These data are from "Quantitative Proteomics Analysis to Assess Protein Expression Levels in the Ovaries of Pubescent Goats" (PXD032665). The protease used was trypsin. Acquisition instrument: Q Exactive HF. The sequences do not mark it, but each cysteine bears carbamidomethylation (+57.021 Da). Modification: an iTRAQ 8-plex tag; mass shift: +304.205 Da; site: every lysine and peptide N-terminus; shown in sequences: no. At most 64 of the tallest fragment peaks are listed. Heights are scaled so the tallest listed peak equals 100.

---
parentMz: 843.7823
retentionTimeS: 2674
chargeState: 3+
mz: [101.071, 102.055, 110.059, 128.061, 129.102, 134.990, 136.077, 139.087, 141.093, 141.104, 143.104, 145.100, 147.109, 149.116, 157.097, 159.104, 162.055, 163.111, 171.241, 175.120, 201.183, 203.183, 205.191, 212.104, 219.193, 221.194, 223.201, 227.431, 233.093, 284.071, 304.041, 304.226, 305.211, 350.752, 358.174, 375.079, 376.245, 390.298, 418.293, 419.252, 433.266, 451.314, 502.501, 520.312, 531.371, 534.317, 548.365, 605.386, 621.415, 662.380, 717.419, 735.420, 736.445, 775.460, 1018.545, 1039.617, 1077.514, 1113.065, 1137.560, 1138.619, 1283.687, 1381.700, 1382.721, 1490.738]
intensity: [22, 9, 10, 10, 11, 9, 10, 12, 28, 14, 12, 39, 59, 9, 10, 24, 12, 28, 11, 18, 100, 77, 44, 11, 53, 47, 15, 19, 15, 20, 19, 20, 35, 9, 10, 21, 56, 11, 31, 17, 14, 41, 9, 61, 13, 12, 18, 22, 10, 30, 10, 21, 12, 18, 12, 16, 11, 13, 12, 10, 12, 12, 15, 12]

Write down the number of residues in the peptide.
Residue count: 17.

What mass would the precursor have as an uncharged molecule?
In daltons, 2528.325, from (m/z − 1.00728) × 3.

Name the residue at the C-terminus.
Lysine [K].

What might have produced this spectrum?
{"AGTQIENIDEDFRDGLK": "very high, 99%"}

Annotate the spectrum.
{"101.071": "immonium Q", "102.055": "immonium E", "305.211": "intact tag", "376.245": "b1", "433.266": "b2", "451.314": "y1", "520.312": "y6^2", "534.317": "b3", "621.415": "y3", "662.380": "b4", "736.445": "y4", "775.460": "b5", "1018.545": "b7", "1039.617": "y6", "1283.687": "y8", "1381.700": "y9-NH3", "1490.738": "b11"}

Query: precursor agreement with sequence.
Error -3.2 ppm vs. calculated m/z 843.7850.